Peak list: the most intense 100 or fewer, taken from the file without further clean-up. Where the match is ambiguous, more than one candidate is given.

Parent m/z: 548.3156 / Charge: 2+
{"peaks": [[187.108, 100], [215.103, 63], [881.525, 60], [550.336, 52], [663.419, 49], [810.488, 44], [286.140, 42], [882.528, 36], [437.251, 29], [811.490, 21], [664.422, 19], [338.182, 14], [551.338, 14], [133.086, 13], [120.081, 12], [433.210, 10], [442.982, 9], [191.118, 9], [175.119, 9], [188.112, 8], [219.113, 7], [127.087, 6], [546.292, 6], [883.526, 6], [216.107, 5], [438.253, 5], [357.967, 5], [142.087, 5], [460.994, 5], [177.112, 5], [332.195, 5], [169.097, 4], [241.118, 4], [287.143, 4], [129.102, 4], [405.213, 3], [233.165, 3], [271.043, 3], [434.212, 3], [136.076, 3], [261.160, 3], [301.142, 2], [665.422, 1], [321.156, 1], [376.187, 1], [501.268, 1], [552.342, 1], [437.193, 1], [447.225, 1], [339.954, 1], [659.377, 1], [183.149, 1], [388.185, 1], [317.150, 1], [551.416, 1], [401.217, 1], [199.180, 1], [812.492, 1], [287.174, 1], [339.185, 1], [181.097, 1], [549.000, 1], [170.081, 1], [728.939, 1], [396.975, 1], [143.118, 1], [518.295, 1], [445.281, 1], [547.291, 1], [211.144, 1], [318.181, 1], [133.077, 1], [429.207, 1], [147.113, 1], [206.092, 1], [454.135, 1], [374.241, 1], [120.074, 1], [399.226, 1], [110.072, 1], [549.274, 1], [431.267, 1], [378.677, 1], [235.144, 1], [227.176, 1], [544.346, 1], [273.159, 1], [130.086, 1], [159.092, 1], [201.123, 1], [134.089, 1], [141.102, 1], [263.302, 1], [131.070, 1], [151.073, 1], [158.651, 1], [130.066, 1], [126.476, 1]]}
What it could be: {"DVAFLLVYR": "99%"}
Monoisotopic mass: 1094.6124 Da | Intensity explained: 87% | Cleavages seen: 7 of 8 | From protein: Disintegrin and metalloproteinase domain-containing protein 2 (ADAM2, Q99965) | Protein positions: 264-272 | Measured neutral mass: 1094.617 Da
Identified fragments:
120.081: imm F
136.076: imm Y
175.119: y1
187.108: a2
188.112: a2 isotope
191.118: internal AF-CO
199.180: internal LL-CO
215.103: b2
216.107: b2 isotope
219.113: internal AF
227.176: internal LL
233.165: internal FL-CO
261.160: internal FL
286.140: b3
287.143: b3 isotope
318.181: internal VAF
321.156: y2-NH3
332.195: internal AFL
338.182: y2
339.185: y2 isotope
374.241: internal FLL
405.213: a4
431.267: internal VAFL
433.210: b4
434.212: b4 isotope
437.251: y3
438.253: y3 isotope
445.281: internal AFLL
518.295: a5
546.292: b5
547.291: b5 isotope
550.336: y4
551.338: y4 isotope
552.342: y4 2nd isotope
659.377: b6
663.419: y5
664.422: y5 isotope
665.422: y5 2nd isotope
810.488: y6
811.490: y6 isotope
812.492: y6 2nd isotope
881.525: y7
882.528: y7 isotope
883.526: y7 2nd isotope

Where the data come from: Species: Homo sapiens. Tandem mass spectra were obtained by HCD.